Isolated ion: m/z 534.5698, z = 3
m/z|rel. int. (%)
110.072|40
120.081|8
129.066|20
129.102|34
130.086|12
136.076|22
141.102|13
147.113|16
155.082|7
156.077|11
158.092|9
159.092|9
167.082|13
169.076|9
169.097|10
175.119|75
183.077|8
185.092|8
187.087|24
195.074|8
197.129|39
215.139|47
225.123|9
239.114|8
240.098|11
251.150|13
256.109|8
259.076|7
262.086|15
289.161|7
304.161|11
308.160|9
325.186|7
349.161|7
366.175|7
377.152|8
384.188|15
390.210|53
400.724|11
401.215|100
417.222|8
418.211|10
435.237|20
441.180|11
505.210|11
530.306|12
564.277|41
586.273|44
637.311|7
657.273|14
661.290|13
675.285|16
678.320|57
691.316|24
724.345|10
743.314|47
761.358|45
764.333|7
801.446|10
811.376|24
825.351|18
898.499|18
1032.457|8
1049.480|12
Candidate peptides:
  EAGHQTSAES[Formyl]WGTGR - 0.40
Identified fragments:
- 110.072: Imm-H
- 158.092: y(1)-NH3
- 159.092: Imm-W
- 175.119: y(1)
- 183.077: b(2)-H2O
- 240.098: b(3)-H2O
- 377.152: b(4)-H2O
- 390.210: y(4)
- 505.210: b(5)-H2O
- 691.316: y(6)
- 764.333: b(8)-H2O

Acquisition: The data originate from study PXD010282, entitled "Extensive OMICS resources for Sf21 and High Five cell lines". The study's record names Spodoptera frugiperda and Trichoplusia ni. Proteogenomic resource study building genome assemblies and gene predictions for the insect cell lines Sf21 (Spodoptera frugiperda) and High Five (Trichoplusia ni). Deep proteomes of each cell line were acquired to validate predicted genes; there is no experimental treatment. Experimental condition: strain: Sf21; material: cells; extract: tryptic peptides, high pH reversed-phase prefractionated; method: MaxQuant Andromeda peak list, HCD FTMS. Proteins were cut into peptides with trypsin. Charge deconvolution was applied to those fragments whose charge was readable.